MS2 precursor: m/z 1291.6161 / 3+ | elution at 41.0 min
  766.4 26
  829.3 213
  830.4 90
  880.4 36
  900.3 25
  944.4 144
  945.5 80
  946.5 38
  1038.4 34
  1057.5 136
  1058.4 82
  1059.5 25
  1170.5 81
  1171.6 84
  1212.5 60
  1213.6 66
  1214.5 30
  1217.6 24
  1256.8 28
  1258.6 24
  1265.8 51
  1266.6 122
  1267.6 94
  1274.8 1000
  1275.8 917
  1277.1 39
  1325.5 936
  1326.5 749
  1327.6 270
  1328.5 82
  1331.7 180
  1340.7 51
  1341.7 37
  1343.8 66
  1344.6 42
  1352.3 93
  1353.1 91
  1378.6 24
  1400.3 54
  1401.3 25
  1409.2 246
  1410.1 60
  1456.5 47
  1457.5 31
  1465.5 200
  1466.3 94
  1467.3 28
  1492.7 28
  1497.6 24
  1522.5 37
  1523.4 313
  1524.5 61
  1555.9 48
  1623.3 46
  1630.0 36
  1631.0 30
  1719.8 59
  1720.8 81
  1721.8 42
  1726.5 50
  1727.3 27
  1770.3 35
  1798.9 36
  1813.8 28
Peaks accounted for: 829.3: y7 | 944.4: y8 +D | 1057.5: y9 +L | 1170.5: y10 +I | 1340.7: y12 +GL | 1555.9: y14 +NT | 1798.9: y16 +QD | 1274.8: y23(2+) | 880.4: b8 | 1212.5: b11 +FNA | 1325.5: b12 +I | 1352.3: b25(2+) | 1465.5: b27(2+) +IL | 1266.6: y11-17 | 830.4: y7 13C | 945.5: y8 13C | 1058.4: y9 13C | 1267.6: y11-17 13C | 1326.5: b12 13C | 1341.7: y12 13C
Proposed peptide: RTASYADDFNAIPGFADYVQDNTGLILDPYFSSTK, 90%
Modifications: none
Calculated mass: 3871.8217 Da
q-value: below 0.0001
Taxon: Eubacterium limosum
Order not shown by the fragments: R1-D8, F9-A11, P13-V19, Q20-D21, N22-T23, G24-L25, P29-K35

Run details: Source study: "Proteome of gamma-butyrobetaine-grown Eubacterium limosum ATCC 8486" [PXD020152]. Sample origin: Eubacterium limosum. Conditions of this sample: strain: ATCC 8486; genome: CP019962.1; material: cells; treatment: gamma-butyrobetaine as growth substrate; dose: 50 mM; medium: defined anaerobic low salt medium. Protease used: trypsin. Acquired on Orbitrap Fusion. Fragment m/z values are accurate only to about 0.5.